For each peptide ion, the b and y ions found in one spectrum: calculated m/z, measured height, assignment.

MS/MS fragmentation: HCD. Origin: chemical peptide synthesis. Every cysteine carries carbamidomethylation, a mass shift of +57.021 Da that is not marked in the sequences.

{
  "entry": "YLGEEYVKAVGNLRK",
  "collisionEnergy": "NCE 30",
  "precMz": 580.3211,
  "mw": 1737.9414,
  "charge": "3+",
  "peaks": [[147.113, 32, "y1"], [277.155, 13, "b2"], [294.185, 3, "y5^2"], [334.176, 3, "b3"], [492.819, 3, "y9^2"], [530.341, 9, "y4"], [574.351, 8, "y10^2"], [587.362, 14, "y5"], [638.872, 10, "y11^2"], [686.431, 7, "y6"], [703.394, 5, "y12^2"], [731.904, 100, "y13^2"], [757.468, 20, "y7"], [788.446, 30, "y14^2"], [885.563, 20, "y8"], [984.631, 4, "y9"]]
}

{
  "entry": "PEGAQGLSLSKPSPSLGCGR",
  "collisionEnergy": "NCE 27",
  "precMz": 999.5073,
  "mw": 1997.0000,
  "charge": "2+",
  "peaks": [[449.193, 8, "y4"], [483.220, 14, "b5"], [653.325, 20, "b7"], [740.357, 7, "b8"], [746.361, 17, "y7"], [822.430, 10, "y16^2"], [853.441, 8, "b9"], [886.460, 45, "y18^2"], [930.446, 100, "y9"], [940.473, 12, "b10"], [950.981, 11, "y19^2"], [1058.541, 18, "y10"], [1068.568, 47, "b11"], [1145.573, 31, "y11"], [1252.653, 6, "b13"], [1258.657, 11, "y12"], [1345.689, 19, "y13"], [1515.795, 14, "y15"]]
}

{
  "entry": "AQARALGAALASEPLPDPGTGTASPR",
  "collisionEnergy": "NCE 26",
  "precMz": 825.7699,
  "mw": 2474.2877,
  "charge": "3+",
  "peaks": [[175.119, 1, "y1"], [200.103, 3, "b2"], [271.140, 1, "b3"], [272.172, 6, "y2"], [359.204, 5, "y3"], [370.214, 4, "b8^2"], [405.733, 29, "b9^2"], [422.220, 42, "y9^2"], [430.241, 2, "y4"], [462.275, 39, "b10^2"], [479.733, 3, "y10^2"], [497.793, 25, "b11^2"], [528.259, 80, "y11^2"], [531.289, 2, "y5"], [541.309, 8, "b12^2"], [584.801, 4, "y12^2"], [588.310, 7, "y6"], [605.831, 4, "b13^2"], [611.362, 8, "b6"], [633.328, 44, "y13^2"], [654.357, 6, "b14^2"], [668.384, 2, "b7"], [689.358, 3, "y7"], [697.849, 3, "y14^2"], [710.899, 2, "b15^2"], [739.421, 12, "b8"], [741.365, 1, "y15^2"], [746.379, 3, "y8"], [759.425, 1, "b16^2"], [810.458, 50, "b9"], [816.939, 1, "b17^2"], [833.426, 1, "y17^2"], [843.432, 100, "y9"], [923.542, 23, "b10"], [958.459, 6, "y10"], [994.579, 26, "b11"], [1055.512, 96, "y11"], [1081.611, 11, "b12"], [1168.596, 7, "y12"], [1210.654, 73, "b13"], [1265.648, 83, "y13"], [1394.691, 2, "y14"], [1420.791, 18, "b15"], [1481.723, 5, "y15"], [1552.760, 1, "y16"], [1632.870, 2, "b17"]]
}

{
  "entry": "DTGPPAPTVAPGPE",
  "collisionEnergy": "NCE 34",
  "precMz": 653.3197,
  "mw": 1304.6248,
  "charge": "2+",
  "peaks": [[148.060, 21, "y1"], [217.082, 7, "b2"], [245.113, 85, "y2"], [302.135, 31, "y3"], [371.156, 3, "b4"], [399.187, 100, "y4"], [468.209, 2, "b5"], [470.225, 18, "y5"], [539.246, 13, "b6"], [636.299, 2, "b7"], [737.346, 2, "b8"], [767.393, 7, "y8"], [836.415, 4, "b9"], [907.452, 5, "b10"], [1061.526, 2, "b12"]]
}

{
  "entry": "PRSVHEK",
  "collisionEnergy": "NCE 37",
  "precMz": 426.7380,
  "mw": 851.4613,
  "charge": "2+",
  "peaks": [[147.113, 100, "y1"], [276.155, 15, "y2"], [289.164, 15, "b5^2"], [440.262, 28, "b4"], [577.320, 28, "b5"]]
}

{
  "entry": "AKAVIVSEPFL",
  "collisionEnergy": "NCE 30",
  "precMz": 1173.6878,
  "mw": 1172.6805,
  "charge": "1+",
  "peaks": [[200.139, 21, "b2"], [271.176, 20, "b3"], [279.170, 13, "y2"], [370.245, 54, "b4"], [376.223, 63, "y3"], [483.329, 80, "b5"], [582.397, 67, "b6"], [669.429, 23, "b7"], [798.472, 100, "b8"]]
}

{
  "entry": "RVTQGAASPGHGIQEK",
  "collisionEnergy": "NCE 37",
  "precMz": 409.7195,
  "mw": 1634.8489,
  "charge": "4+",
  "peaks": [[147.113, 35, "y1"], [243.145, 10, "b4^2"], [256.177, 55, "b2"], [271.656, 4, "b5^2"], [276.155, 18, "y2"], [289.156, 5, "y8^3"], [356.193, 67, "y6^2"], [357.224, 67, "b3"], [384.704, 25, "y7^2"], [386.209, 21, "b8^2"], [404.214, 19, "y3"], [433.230, 85, "y8^2"], [434.735, 4, "b9^2"], [476.746, 28, "y9^2"], [485.283, 21, "b4"], [517.298, 11, "y4"], [542.305, 100, "b5"], [574.320, 76, "y5"], [613.342, 13, "b6"], [711.378, 31, "y6"], [768.400, 44, "y7"], [865.453, 45, "y8"], [952.485, 4, "y9"], [1023.522, 3, "y10"]]
}

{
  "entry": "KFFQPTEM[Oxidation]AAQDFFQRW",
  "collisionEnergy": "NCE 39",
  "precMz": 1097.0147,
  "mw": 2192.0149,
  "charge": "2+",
  "peaks": [[205.097, 10, "y1"], [276.171, 18, "b2"], [361.198, 14, "y2"], [489.257, 33, "y3"], [551.298, 6, "b4"], [636.325, 19, "y4"], [783.394, 100, "y5"], [898.421, 17, "y6"], [1026.479, 14, "y7"], [1096.513, 3, "b9"], [1097.516, 23, "y8"], [1167.550, 3, "b10"], [1168.553, 23, "y9"]]
}

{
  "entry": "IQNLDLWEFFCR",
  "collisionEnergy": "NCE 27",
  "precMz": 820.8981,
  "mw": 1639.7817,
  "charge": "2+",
  "peaks": [[175.119, 7, "y1"], [242.150, 69, "b2"], [335.150, 14, "y2"], [356.193, 48, "b3"], [469.277, 11, "b4"], [482.218, 20, "y3"], [529.250, 1, "y7^2"], [584.304, 16, "b5"], [629.286, 35, "y4"], [697.388, 8, "b6"], [700.327, 1, "y10^2"], [758.329, 49, "y5"], [764.356, 6, "y11^2"], [883.467, 4, "b7"], [944.408, 78, "y6"], [1012.510, 4, "b8"], [1057.492, 41, "y7"], [1159.578, 2, "b9"], [1172.519, 76, "y8"], [1285.603, 27, "y9"], [1306.647, 1, "b10"], [1399.646, 100, "y10"], [1527.705, 1, "y11"]]
}

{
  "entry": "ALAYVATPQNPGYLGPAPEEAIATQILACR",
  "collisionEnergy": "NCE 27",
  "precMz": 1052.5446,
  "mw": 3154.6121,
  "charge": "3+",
  "peaks": [[175.119, 23, "y1"], [185.128, 11, "b2"], [256.166, 25, "b3"], [335.150, 45, "y2"], [406.187, 94, "y3"], [419.229, 24, "b4"], [431.234, 9, "y7^2"], [518.297, 38, "b5"], [519.271, 59, "y4"], [589.334, 27, "b6"], [632.355, 35, "y5"], [690.382, 69, "b7"], [736.382, 95, "y13^2"], [760.413, 34, "y6"], [820.427, 44, "y15^2"], [848.938, 41, "y16^2"], [861.461, 82, "y7"], [905.480, 11, "y17^2"], [915.493, 15, "b9"], [932.498, 100, "y8"], [1029.536, 33, "b10"], [1045.582, 41, "y9"], [1064.049, 52, "y20^2"], [1116.619, 32, "y10"], [1183.611, 14, "b12"], [1233.626, 53, "y23^2"], [1245.662, 19, "y11"], [1284.150, 7, "y24^2"], [1346.674, 20, "b13"], [1374.705, 9, "y12"], [1459.758, 22, "b14"], [1471.757, 92, "y13"], [1516.779, 15, "b15"], [1639.847, 28, "y15"], [1684.869, 11, "b17"], [1696.869, 24, "y16"], [1809.953, 6, "y17"]]
}

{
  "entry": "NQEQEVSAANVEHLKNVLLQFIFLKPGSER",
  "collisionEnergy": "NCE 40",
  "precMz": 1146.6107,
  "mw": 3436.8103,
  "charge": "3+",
  "peaks": [[175.119, 24, "y1"], [243.109, 73, "b2"], [304.162, 4, "y2"], [337.185, 2, "y6^2"], [372.151, 43, "b3"], [391.194, 5, "y3"], [448.215, 5, "y4"], [500.210, 11, "b4"], [545.268, 100, "y5"], [629.253, 12, "b5"], [673.363, 29, "y6"], [728.321, 2, "b6"], [786.447, 19, "y7"], [933.515, 32, "y8"], [1046.599, 17, "y9"], [1193.668, 17, "y10"], [1276.721, 2, "y22^2"], [1321.726, 16, "y11"], [1434.810, 15, "y12"], [1547.894, 11, "y13"], [1646.963, 5, "y14"], [1761.006, 7, "y15"]]
}

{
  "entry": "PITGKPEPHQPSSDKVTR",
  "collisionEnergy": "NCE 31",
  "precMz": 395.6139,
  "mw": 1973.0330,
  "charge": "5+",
  "peaks": [[175.119, 42, "y1"], [188.121, 19, "y3^2"], [211.144, 39, "b2"], [276.167, 85, "y2"], [362.205, 20, "b7^2"], [375.235, 88, "y3"], [417.886, 29, "y11^3"], [445.241, 100, "y8^2"], [503.330, 42, "y4"], [618.357, 26, "y5"], [705.389, 27, "y6"], [739.373, 23, "y13^2"], [792.421, 48, "y7"], [889.474, 39, "y8"]]
}

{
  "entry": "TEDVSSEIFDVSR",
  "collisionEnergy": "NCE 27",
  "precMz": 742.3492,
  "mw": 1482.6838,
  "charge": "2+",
  "peaks": [[175.119, 3, "y1"], [231.098, 48, "b2"], [262.151, 13, "y2"], [346.124, 100, "b3"], [361.219, 12, "y3"], [445.193, 20, "b4"], [476.246, 16, "y4"], [520.256, 1, "y9^2"], [532.225, 8, "b5"], [619.257, 2, "b6"], [623.315, 33, "y5"], [627.304, 1, "y11^2"], [691.825, 1, "y12^2"], [736.399, 28, "y6"], [748.300, 4, "b7"], [861.384, 3, "b8"], [865.441, 18, "y7"], [952.473, 39, "y8"], [1008.452, 1, "b9"], [1039.505, 100, "y9"], [1123.479, 1, "b10"], [1138.574, 16, "y10"], [1222.547, 1, "b11"], [1253.601, 39, "y11"], [1382.643, 1, "y12"]]
}